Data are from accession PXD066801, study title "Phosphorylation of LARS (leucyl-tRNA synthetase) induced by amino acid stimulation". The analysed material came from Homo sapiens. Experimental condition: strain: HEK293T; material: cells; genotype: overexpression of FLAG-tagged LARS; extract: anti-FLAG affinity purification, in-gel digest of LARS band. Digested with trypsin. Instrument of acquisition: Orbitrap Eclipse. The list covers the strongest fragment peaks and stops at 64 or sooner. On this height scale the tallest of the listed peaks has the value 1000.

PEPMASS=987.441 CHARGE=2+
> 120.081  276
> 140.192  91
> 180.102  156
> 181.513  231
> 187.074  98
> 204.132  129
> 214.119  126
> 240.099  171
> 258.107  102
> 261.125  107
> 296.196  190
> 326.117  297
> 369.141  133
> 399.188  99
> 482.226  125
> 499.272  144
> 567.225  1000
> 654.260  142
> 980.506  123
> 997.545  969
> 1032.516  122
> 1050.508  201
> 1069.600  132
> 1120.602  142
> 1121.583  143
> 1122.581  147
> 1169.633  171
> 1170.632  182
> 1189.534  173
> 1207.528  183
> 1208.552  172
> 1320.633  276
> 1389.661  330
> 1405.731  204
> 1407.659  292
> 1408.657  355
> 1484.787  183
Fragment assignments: 326.117 -> y2, 567.225 -> y5, 654.260 -> y6, 258.107 -> b2, 1207.528 -> b9, 1320.633 -> b10, 1407.659 -> b11, 240.099 -> b2-18, 369.141 -> b3-18, 482.226 -> b4-18, 1189.534 -> b9-18, 1389.661 -> b11-18, 120.081 -> F immonium, 1408.657 -> b11 13C
Matches:
1. EQELFFFHELSPGSC(cam)F	probable
PTMs: carbamidomethylation on C15
Backbone bonds with an ion: 5 of 15
Source protein: Threonine--tRNA ligase, mitochondrial (TARS2, Q9BW92)
Position in protein: 308-323
Protein's organism: Homo sapiens
Measured neutral mass: 1972.867 Da
Peptide ends: one end was not made by the enzyme